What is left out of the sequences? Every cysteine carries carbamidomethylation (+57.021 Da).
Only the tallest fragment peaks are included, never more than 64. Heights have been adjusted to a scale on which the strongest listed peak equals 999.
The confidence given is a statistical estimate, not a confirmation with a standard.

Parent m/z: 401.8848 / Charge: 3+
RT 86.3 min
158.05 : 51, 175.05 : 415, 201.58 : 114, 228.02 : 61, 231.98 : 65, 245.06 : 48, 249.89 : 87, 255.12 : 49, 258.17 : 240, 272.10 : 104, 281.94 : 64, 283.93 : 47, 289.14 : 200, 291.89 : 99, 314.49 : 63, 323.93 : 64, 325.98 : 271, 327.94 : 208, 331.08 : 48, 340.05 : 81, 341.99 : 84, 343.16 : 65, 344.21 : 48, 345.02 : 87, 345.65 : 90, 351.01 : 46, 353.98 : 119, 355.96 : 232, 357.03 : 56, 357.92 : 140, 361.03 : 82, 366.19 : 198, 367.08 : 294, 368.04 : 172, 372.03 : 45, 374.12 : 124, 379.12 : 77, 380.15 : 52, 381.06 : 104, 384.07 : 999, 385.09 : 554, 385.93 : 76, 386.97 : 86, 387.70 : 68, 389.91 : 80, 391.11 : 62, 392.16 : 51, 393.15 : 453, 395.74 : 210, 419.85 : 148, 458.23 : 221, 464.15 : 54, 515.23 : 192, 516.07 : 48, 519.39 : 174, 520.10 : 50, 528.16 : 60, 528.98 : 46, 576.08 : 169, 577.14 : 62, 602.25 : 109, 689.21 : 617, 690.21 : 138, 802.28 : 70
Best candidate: M[+15.9949]DALELLINR - 99%
Molecular formula: C51H90N14O17S; Precursor error: -0.3 ppm; Intensity explained: 41%; Neutral mass: 1202.633 Da; Order not shown by the fragments: M1-L4
Peak identities:
175.05 → y1
289.14 → y2
201.58 → y3²⁺
515.23 → y4
258.17 → y4²⁺
379.12 → y6²⁺
576.08 → b5
689.21 → b6
345.02 → b6²⁺
802.28 → b7
458.23 → b8²⁺
158.05 → y1-NH3
272.10 → y2-NH3
384.07 → y3-H2O
245.06 → b2-H2O
516.07 → y4 isotope
577.14 → b5 isotope
690.21 → b6 isotope

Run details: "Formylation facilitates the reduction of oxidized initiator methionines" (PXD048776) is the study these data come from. The sample comes from Escherichia coli. The sample: method: C18 nanoLC, Orbitrap Fusion Lumos, positive mode, DDA CID. Digested with trypsin. Fragmentation | CID. Fragment masses are of low resolution, good to about 0.5 m/z.